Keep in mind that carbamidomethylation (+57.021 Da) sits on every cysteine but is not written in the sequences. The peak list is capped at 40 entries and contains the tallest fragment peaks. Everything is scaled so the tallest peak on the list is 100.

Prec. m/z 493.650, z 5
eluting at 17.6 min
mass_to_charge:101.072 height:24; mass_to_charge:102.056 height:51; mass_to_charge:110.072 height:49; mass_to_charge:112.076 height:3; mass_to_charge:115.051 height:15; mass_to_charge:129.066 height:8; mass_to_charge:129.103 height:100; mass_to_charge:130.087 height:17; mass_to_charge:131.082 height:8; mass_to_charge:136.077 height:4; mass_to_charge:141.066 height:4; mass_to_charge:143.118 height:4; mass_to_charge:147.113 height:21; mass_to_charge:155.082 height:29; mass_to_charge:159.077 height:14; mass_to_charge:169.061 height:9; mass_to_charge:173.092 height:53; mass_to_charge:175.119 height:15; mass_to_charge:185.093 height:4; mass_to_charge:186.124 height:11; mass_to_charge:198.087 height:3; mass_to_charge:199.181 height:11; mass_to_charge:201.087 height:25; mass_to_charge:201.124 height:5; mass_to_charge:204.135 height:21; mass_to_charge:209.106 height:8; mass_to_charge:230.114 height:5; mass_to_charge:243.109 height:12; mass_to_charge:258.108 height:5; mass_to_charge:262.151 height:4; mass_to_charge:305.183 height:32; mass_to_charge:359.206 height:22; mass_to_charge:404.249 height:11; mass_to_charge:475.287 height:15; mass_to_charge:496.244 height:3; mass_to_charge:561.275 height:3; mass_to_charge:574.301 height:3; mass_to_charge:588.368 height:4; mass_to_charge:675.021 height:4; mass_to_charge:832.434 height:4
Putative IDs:
#1 AEGGQSAAAHSAHTVKQEDIAVTGK with an M+1 precursor (0.90)
Mods: none | Molecular formula: C102H167N33O38 | Calculated monoisotopic mass: 2462.2150 Da | Intensity explained: 79% | Backbone bonds with an ion: 10 of 24 | Protein's organism: Homo sapiens | Precursor neutral mass: 2463.214 Da (M+1 peak)
Interpreted peaks: 101.072 = Imm-Q, 102.056 = Imm-E, 110.072 = Imm-H, 115.051 = int. GG, 129.103 = y1-H2O, 130.087 = y1-NH3, 131.082 = int. SA-CO, 141.066 = int. SA-H2O, 147.113 = y1, 159.077 = int. SA, 173.092 = a2, 186.124 = y2-H2O, 201.087 = b2, 201.124 = int. TV, 204.135 = y2, 230.114 = a3, 243.109 = int. GGQ, 258.108 = b3, 305.183 = y3, 404.249 = y4, 475.287 = y5, 574.301 = y16³⁺, 588.368 = y6, 832.434 = y8

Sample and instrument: The sample was taken from Homo sapiens. Enzyme used for proteolysis: trypsin. Fragmentation method: HCD.